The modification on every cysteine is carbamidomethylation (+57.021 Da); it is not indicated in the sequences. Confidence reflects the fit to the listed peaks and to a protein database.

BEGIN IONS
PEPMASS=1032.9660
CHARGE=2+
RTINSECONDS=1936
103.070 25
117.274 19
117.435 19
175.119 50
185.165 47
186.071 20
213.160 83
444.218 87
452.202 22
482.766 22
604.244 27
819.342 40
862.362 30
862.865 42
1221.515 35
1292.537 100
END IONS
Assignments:
175.119,y1+ +R
444.218,y4+ +PGD
604.244,y5+ +C
819.342,y7+ +NT
1221.515,y10+ +CNK
1292.537,y11+ +A
862.362,y15++
213.160,b2+ +VL
185.165,a2+
862.865,y15++ 13C
Proposed sequence: VLEACSIACNKNTCPGDR
Confidence: 90%
Could also be: none in contention
Modifications: only the fixed ones; Molecular formula: C81H137N27O30S3; Mass error: -0.6 ppm; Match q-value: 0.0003; From protein: Serine hydroxymethyltransferase, cytosolic (SHMT1, P34896); Residues: 376-393; Order not fixed by the main ion series: V1-L2, A4-I7, C9-K11, N12-T13, P15-D17

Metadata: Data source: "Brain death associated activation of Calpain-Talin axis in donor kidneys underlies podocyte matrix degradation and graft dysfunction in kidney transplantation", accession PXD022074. Species: Homo sapiens. Conditions of this sample: run type: fraction series; material: kidney cortex biopsy, pooled; fraction: gel slice 13. Digest: trypsin. Acquired on Q Exactive HF.